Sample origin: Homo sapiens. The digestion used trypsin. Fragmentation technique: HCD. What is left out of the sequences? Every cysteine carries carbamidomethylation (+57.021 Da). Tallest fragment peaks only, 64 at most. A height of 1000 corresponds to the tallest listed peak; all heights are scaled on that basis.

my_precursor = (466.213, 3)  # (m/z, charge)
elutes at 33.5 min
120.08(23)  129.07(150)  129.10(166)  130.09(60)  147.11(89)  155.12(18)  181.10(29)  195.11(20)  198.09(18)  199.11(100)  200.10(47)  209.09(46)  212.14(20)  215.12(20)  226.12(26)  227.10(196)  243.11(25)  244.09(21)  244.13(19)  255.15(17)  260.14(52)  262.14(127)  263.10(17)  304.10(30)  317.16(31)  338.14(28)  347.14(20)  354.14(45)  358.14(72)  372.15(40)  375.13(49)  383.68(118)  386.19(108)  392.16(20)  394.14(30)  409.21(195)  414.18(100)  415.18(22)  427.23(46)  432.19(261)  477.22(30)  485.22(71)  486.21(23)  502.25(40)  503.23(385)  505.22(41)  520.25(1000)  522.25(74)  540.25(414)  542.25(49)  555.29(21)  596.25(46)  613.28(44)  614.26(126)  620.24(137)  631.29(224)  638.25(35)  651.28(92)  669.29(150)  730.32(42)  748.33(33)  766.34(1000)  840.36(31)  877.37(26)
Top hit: KMGDAQPEMFDK (prob. 0.99)
Elemental formula: C59H93N15O20S2
Explained intensity: 70%
From protein: tRNA (cytosine(34)-C(5))-methyltransferase, mitochondrial (NSUN3, Q9H649)
Neutral mass: 1395.617 Da
What each peak is:
120.08(23)(immonium F)  129.07(150)(?)  129.10(166)(y1-H2O)  130.09(60)(y1-NH3)  147.11(89)(y1)  155.12(18)(?)  181.10(29)(?)  195.11(20)(?)  198.09(18)(?)  199.11(100)(internal-PE-CO)  200.10(47)(internal-AQ)  209.09(46)(internal-PE-H2O)  212.14(20)(?)  215.12(20)(?)  226.12(26)(internal-QP)  227.10(196)(internal-PE)  243.11(25)(b5-H2O++)  244.09(21)(internal-GDA)  244.13(19)(y2-H2O)  255.15(17)(?)  260.14(52)(b2)  262.14(127)(y2)  263.10(17)(internal-FD)  304.10(30)(internal-MGD)  317.16(31)(b3)  338.14(28)(?)  347.14(20)(?)  354.14(45)(?)  358.14(72)(internal-PEM)  372.15(40)(internal-GDAQ)  375.13(49)(internal-MGDA)  383.68(118)(y6++)  386.19(108)(?)  392.16(20)(?)  394.14(30)(internal-MFD)  409.21(195)(y3)  414.18(100)(b4-H2O)  415.18(22)(?)  427.23(46)(?)  432.19(261)(b4)  477.22(30)(?)  485.22(71)(b5-H2O)  486.21(23)(?)  502.25(40)(?)  503.23(385)(b5)  505.22(41)(?)  520.25(1000)(?)  522.25(74)(?)  540.25(414)(y4)  542.25(49)(?)  555.29(21)(?)  596.25(46)(?)  613.28(44)(b6-H2O)  614.26(126)(b6-NH3)  620.24(137)(internal-PEMFD)  631.29(224)(b6)  638.25(35)(?)  651.28(92)(y5-H2O)  669.29(150)(y5)  730.32(42)(?)  748.33(33)(y6-H2O)  766.34(1000)(y6)  840.36(31)(b8-NH3)  877.37(26)(y7-NH3)